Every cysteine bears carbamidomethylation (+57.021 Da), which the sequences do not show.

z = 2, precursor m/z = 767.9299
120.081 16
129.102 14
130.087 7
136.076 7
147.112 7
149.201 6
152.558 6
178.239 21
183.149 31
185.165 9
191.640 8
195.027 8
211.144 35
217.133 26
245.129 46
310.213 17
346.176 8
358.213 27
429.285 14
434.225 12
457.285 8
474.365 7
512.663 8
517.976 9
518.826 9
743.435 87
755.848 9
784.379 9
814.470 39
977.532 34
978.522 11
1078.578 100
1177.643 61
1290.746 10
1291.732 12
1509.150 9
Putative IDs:
1. FPLVTYAPVISAEK - confident, 99%
Precursor error: +0.6 ppm
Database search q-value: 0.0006
Observed mass: 1533.845 Da
Termini: one end was not made by the enzyme
Peak labels: 120.081: F immonium | 129.102: y_1-H2O | 130.087: y_1-NH3 | 136.076: Y immonium | 147.112: y_1 | 183.149: internal-PL-CO | 211.144: internal-PL | 217.133: a_2 | 245.129: b_2 | 310.213: internal-PLV | 358.213: b_3 | 429.285: a_4 | 434.225: y_4 | 457.285: b_4 | 743.435: y_7 | 814.470: y_8 | 977.532: y_9 | 1078.578: y_10 | 1177.643: y_11 | 1290.746: y_12

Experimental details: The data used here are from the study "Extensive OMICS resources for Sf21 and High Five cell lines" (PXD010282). The study's record names Spodoptera frugiperda and Trichoplusia ni. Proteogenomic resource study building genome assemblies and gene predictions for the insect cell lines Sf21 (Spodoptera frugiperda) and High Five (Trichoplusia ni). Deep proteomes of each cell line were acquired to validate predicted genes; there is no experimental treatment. Sample details: strain: High Five; material: cells; extract: tryptic peptides, high pH reversed-phase prefractionated; method: MaxQuant Andromeda peak list, HCD FTMS. Digestion was done with trypsin. Fragment peaks have been charge-reduced to 1+ wherever their charge could be determined.